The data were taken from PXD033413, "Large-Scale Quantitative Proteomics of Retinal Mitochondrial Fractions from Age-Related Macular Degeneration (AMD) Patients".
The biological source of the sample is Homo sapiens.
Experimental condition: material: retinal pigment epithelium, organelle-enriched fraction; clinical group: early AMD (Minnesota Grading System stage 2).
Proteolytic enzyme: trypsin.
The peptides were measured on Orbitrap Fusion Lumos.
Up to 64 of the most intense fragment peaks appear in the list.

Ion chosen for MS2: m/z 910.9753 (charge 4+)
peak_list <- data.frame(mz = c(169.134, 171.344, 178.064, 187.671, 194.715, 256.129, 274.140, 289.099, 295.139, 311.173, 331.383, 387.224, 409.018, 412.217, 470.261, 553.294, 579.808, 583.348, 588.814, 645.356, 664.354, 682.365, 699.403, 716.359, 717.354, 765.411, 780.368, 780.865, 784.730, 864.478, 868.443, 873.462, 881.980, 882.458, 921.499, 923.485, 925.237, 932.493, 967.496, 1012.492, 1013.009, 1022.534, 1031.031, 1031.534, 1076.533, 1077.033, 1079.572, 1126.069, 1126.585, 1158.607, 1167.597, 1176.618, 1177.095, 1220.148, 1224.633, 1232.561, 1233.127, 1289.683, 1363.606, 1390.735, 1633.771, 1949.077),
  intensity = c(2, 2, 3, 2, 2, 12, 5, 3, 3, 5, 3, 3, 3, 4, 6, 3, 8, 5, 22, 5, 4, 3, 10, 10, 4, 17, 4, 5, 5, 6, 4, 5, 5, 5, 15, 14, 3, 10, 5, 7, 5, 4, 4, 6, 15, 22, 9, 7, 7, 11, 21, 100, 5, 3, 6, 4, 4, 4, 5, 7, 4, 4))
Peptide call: SSVLTLTPKPQDHGTSLTC[Carbamidomethyl]QVTLPGTGVTTTSTVR (90%)
Calculated mass: 3639.8778 Da; Mass error: -1.6 ppm; Share of listed intensity explained: 76%; Backbone bonds with an ion: 15 of 34; Protein match: Sialic acid-binding Ig-like lectin 8 (SIGLEC8, Q9NYZ4); Protein positions: 206-240; Order taken from the database: S1-V3, T5-L17, T30-R35
Annotation: 256.13 (b3-H2O) | 274.14 (b3) | 387.22 (b4) | 412.22 (internal-PGTGV) | 470.26 (b5-H2O) | 579.81 (y12-H2O++) | 583.35 (b6-H2O) | 588.81 (y12++) | 645.36 (y13++) | 664.35 (y6) | 765.41 (y7) | 784.73 (b22+++) | 864.48 (y8) | 873.46 (b17-NH3++) | 881.98 (b17++) | 921.50 (y9) | 923.49 (b18-H2O++) | 932.49 (b18++) | 1012.49 (b19++) | 1022.53 (y10) | 1031.03 (y20-H2O++) | 1031.53 (y20-NH3++) | 1076.53 (b20++) | 1077.03 (b20++ isotope) | 1079.57 (y11) | 1126.07 (b21++) | 1158.61 (y12-H2O) | 1167.60 (b22-H2O++) | 1176.62 (y12) | 1224.63 (b23-NH3++) | 1233.13 (b23++) | 1289.68 (y13) | 1390.74 (y14)